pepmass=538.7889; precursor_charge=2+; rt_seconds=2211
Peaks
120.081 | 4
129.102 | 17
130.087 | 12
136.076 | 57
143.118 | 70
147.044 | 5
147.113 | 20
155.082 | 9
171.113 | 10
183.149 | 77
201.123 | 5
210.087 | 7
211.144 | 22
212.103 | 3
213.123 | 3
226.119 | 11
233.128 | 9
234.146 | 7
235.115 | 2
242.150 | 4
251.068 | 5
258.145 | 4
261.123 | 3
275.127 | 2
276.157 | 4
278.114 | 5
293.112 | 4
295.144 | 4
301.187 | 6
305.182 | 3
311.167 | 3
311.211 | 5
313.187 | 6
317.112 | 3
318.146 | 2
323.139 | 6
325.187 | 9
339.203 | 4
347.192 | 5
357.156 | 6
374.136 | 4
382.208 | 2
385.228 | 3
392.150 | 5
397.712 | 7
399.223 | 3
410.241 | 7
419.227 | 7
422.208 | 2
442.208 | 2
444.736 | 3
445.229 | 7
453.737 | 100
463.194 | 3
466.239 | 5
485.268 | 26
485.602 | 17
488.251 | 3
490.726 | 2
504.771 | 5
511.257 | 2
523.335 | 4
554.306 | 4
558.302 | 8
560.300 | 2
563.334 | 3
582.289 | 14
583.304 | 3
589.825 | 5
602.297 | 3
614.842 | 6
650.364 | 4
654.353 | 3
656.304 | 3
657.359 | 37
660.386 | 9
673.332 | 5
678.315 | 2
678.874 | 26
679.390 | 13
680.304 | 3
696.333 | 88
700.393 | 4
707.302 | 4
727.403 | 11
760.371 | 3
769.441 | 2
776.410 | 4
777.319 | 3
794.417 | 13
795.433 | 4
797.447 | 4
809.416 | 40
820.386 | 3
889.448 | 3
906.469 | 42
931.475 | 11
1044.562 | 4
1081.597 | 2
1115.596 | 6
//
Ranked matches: {"GIPINYNASK": "99%"}
Mods: none | Calculated monoisotopic mass: 1075.5662 Da | Error: -2.7 ppm | Share of listed intensity explained: 59% | Protein: Thioredoxin peroxidase (AO090120000112, Q2U6S7) | Location: 32-41 | Peptide ends: one end was not made by the enzyme
Ion assignments:
- 147.113: y1
- 234.146: y2
- 305.182: y3
- 419.227: y4
- 582.289: y5
- 696.333: y6
- 809.416: y7
- 906.469: y8
- 453.737: y8^2+
- 171.113: b2
- 129.102: y1-H2O
- 130.087: y1-NH3
- 889.448: y8-NH3
- 444.736: y8-H2O^2+
- 445.229: y8-NH3^2+
- 143.118: a2
- 183.149: internal IP-CO
- 211.144: internal IP
- 278.114: internal NY
- 325.187: internal PIN
- 463.194: internal NYNA
- 488.251: internal PINY
- 602.297: internal PINYN
- 673.332: internal PINYNA
- 136.076: Imm-Y

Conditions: The study covers Lathyrus oleraceus and Aspergillus oryzae RIB40. Recorded for this sample: material: aqueous extract of colonized pea; time: 7 days; medium: whole yellow pea (solid-state fermentation). enzyme=trypsin. Acquisition was done on Orbitrap Exploris 480.